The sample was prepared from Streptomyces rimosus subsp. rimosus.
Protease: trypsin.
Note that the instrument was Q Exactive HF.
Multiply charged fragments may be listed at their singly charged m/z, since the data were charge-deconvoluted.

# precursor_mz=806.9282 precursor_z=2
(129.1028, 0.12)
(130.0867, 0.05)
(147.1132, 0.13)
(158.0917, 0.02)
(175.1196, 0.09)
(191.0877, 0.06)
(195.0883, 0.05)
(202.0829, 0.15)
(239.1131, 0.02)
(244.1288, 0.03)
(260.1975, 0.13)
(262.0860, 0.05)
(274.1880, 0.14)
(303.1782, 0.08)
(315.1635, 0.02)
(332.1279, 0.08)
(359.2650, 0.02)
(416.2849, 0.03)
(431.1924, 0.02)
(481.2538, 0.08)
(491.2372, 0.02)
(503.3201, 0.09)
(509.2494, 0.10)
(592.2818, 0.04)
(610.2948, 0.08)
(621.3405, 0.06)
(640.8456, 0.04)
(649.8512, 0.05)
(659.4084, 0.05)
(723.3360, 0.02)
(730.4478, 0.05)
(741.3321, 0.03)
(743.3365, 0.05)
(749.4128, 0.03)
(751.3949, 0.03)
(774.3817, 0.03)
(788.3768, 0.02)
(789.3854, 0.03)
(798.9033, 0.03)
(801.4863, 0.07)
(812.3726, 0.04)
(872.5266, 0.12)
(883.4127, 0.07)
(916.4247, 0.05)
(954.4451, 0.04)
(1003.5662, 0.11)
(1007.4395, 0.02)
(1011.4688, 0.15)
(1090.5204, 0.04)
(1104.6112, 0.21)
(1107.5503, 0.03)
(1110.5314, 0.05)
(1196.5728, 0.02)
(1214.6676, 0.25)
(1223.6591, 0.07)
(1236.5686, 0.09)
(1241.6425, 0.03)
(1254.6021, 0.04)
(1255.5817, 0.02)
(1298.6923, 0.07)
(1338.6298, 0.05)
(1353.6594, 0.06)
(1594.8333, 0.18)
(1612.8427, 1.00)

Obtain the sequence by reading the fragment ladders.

The neutral mass of the precursor (m/z 806.9282, 2+) is 1611.842 Da.

y series, reading in from the C-terminus, initial value water plus a proton (19.018):
y1 147.1132: +128.0954 = K
y2 260.1975: +113.0843 = L/I
y3 359.2650: +99.0675 = V
y4 416.2849: +57.0199 = G
y5 503.3201: +87.0352 = S
y ion 659.4084: +156.0883 = a gap consistent with R, or G + V
y ion 730.4478: +71.0394 = A
y ion 801.4863: +71.0385 = A
y ion 872.5266: +71.0403 = A
y ion 1003.5662: +131.0396 = M
y ion 1104.6112: +101.0450 = T
y ion 1298.6923: +194.0811 = a gap consistent with G + H
Last y ion to MH+: 314.16 = a gap consistent with K + W, or Q + W

b series from the N-terminal end, starting value H+ (1.007):
b2 202.0829: +201.0756 = a gap consistent with N + S
b3 315.1635: +113.0806 = L/I
b5 509.2494: +194.0859 = a gap consistent with G + H, or P + P
b6 610.2948: +101.0454 = T
b7 741.3321: +131.0373 = M
b8 812.3726: +71.0405 = A
b9 883.4127: +71.0401 = A
b10 954.4451: +71.0324 = A
b11 1011.4688: +57.0237 = G
b12 1110.5314: +99.0626 = V
b14 1254.6021: +144.0707 = a gap consistent with G + S
b15 1353.6594: +99.0573 = V
From the last b ion to the whole peptide (MH+ - H2O): 241.18 = a gap consistent with K + L/I

So far the sequence reads [gap 201.0756]L[gap 194.0859]TMAAAGVSGVLK, with masses in place of the unread parts. I and L are not distinguished.

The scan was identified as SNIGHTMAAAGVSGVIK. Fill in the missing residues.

Gap 201.0756 -> SN (201.075)
Gap 194.0859 -> GH (194.080)
Total: 1611.840 Da calculated, 1611.842 Da from the precursor.

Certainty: almost certain
Peak identities:
1612.8427,precursor
1104.6112,y12
1011.4688,b11
202.0829,b2
260.1975,y2
147.1132,y1
129.1028,y1-H2O
872.5266,y10
1003.5662,y11
509.2494,b5
503.3201,y5
1236.5686,b14-H2O
481.2538,a5
610.2948,b6
883.4127,b9
1223.6591,y13-H2O
1298.6923,y14
801.4863,y9
621.3405,y13(2+)
1353.6594,b15
130.0867,y1-NH3
730.4478,y8
1110.5314,b12
649.8512,y14(2+)
659.4084,y7
195.0883,int GH
640.8456,y14-H2O(2+)
1254.6021,b14
954.4451,b10
592.2818,b6-H2O
812.3726,b8
741.3321,b7
416.2849,y4
244.1288,int GVS
239.1131,int HT
315.1635,b3
723.3360,b7-H2O
359.2650,y3
491.2372,b5-H2O